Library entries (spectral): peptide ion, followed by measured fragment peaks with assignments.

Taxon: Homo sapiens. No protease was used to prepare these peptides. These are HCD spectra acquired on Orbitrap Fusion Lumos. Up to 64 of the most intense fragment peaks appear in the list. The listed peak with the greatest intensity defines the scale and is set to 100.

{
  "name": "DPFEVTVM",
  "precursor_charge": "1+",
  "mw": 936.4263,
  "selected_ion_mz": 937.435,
  "mz": [120.081,129.102,136.075,171.076,173.129,183.113,185.092,196.060,201.123,211.107,213.087,217.134,229.118,245.128,249.125,267.133,277.118,282.181,294.145,312.156,328.166,330.166,332.160,336.257,342.145,342.183,346.176,360.155,365.218,374.171,376.186,411.223,414.202,440.252,443.193,445.244,454.161,455.228,459.224,459.260,461.203,471.187,473.239,489.198,491.214,538.266,542.260,543.245,545.224,556.277,560.271,570.256,572.234,574.288,588.266,590.246,642.312,645.286,653.292,671.303,689.314,725.353,770.375,788.383],
  "rel": [35,2,2,2,5,3,9,3,10,2,19,14,2,25,7,2,18,3,4,7,2,2,2,2,17,2,3,48,2,51,5,2,4,2,2,5,2,2,5,2,15,8,16,100,4,2,3,9,3,11,11,3,6,2,34,2,2,2,3,35,11,2,5,2],
  "assignment": ["Imm-F","","","","int VT-CO","int VT-H2O","a2","","int VT","int EV-H2O","b2","int PF-CO","int EV","int PF","y2","","int FE","","","int EVT-H2O","","int EVT","a3","","","","","b3","","int PFE","int FEV","","","","","","","","","","a4","b4-H2O","int PFEV","b4","","","","","","","y5-H2O","b5-H2O","","int PFEVT","b5","","","","","b6-H2O","b6","y6","b7-H2O","b7"]
}
Certainty: near certain, 99%

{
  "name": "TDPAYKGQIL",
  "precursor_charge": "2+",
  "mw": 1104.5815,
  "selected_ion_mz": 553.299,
  "mz": [120.081,129.066,129.102,130.086,132.102,136.076,141.102,145.097,147.113,169.097,171.077,173.092,173.129,186.087,189.087,217.082,226.155,237.123,245.186,246.181,292.166,299.171,314.658,318.145,323.171,332.161,357.202,365.716,371.200,379.713,385.750,422.258,432.261,436.748,445.261,460.255,467.282,517.806,525.319,544.322,545.347,558.361,590.331,596.393,624.387,645.336,661.368,673.440,674.386,688.382,721.425,730.425,752.480,758.420,770.493,787.454,792.462,841.454,860.466,861.402,889.515,906.505,933.556,959.535],
  "rel": [3,6,16,7,11,49,9,11,15,11,16,10,4,3,19,23,6,5,8,5,4,3,5,12,3,5,5,46,8,22,19,5,8,7,100,8,26,4,6,7,7,9,5,3,17,23,4,6,4,3,27,4,3,30,74,6,24,3,7,8,45,6,16,5],
  "assignment": ["","","","","y1","Imm-Y","","","","","","","","","a2","b2","","","y2","","","int GQI","","","","int PAY","","","","","","","","y8-NH3²⁺","y8²⁺","int PAYK","","","","","","y5","","","","int PAYKGQ","","","","","y6","","","","","","y7","","","b8","y8","","",""]
}
Certainty: near certain, 99%

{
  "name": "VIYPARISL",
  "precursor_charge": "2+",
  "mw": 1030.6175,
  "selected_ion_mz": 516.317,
  "mz": [120.081,132.102,136.076,182.081,185.165,199.181,213.160,215.139,219.134,227.175,233.128,243.134,249.160,261.123,277.155,314.158,325.198,328.708,331.201,353.698,376.223,410.240,488.262,488.320,525.316,543.325,559.357,601.347,639.385,656.410,688.378,706.390,755.479,787.447,788.450,801.463,802.451,819.473,917.494,932.558],
  "rel": [4,2,23,2,53,2,33,2,1,2,2,2,2,1,1,1,1,27,2,1,2,15,1,1,1,2,9,1,1,99,2,4,1,1,4,2,2,100,2,6],
  "assignment": ["","y1","Imm-Y","","a2","","b2","","y2","","int YP-CO","","int IY-CO","int YP","int IY","","int PAR","y6²⁺","","","b3","y7²⁺","int YPAR","y4","int PARIS","","y5","","y6-NH3","y6","","","","","","y7-H2O","y7-NH3","y7","","y8"]
}
Certainty: near certain, 99%